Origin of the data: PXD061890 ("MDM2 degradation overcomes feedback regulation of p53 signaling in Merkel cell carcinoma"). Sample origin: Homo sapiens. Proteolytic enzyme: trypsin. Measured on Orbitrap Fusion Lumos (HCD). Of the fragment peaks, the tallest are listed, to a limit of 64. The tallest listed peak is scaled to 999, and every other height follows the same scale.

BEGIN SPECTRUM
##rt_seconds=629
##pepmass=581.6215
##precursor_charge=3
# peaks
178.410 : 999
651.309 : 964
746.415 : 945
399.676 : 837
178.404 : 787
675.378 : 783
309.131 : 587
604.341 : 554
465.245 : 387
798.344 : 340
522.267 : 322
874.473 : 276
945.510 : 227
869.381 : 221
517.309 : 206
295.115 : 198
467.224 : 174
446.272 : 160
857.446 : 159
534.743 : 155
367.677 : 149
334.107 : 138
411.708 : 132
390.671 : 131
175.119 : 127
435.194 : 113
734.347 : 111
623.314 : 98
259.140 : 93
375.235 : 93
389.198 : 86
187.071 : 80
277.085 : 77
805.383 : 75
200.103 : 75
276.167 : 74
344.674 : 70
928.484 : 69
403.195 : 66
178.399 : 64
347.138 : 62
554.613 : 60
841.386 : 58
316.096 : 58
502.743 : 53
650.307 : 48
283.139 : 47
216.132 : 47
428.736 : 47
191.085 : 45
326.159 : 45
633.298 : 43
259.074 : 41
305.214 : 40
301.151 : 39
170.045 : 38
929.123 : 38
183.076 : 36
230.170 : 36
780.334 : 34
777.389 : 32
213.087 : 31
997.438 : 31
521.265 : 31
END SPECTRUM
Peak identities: 175.119 y1, 276.167 y2, 375.235 y3, 446.272 y4, 517.309 y5, 604.341 y6, 675.378 y7, 746.415 y8, 874.473 y9, 945.510 y10, 465.245 b1, 522.267 b2, 651.309 b3, 798.344 b4, 869.381 b5, 997.438 b6, 259.140 y2-NH3, 857.446 y9-NH3, 428.736 y9-H2O^2, 928.484 y10-NH3, 633.298 b3-H2O, 734.347 b4-CH4SO, 780.334 b4-H2O, 805.383 b5-CH4SO, 623.314 a3, 841.386 a5, 187.071 int(GE), 200.103 int(AQ), 259.074 int(EM[Oxidation]-H2O), 277.085 int(EM[Oxidation]), 301.151 int(AASA), 316.096 int(GEM[Oxidation]-H2O), 334.107 int(GEM[Oxidation]), 347.138 int(M[Oxidation]AQ), 305.214 tag ion
First choice: [TMTpro]-C[Carbamidomethyl]GEM[Oxidation]AQAASAAVTR (confidence 0.99)
Modified residues: a TMTpro tag on the N-terminus, carbamidomethylation on C1 and oxidation on M4 | Explained intensity: 58% | Cleavages seen: 13 of 13 | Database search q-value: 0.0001 | Protein match: Valine--tRNA ligase (VARS1, P26640) | Position in protein: 682-695 | Measured neutral mass: 1741.843 Da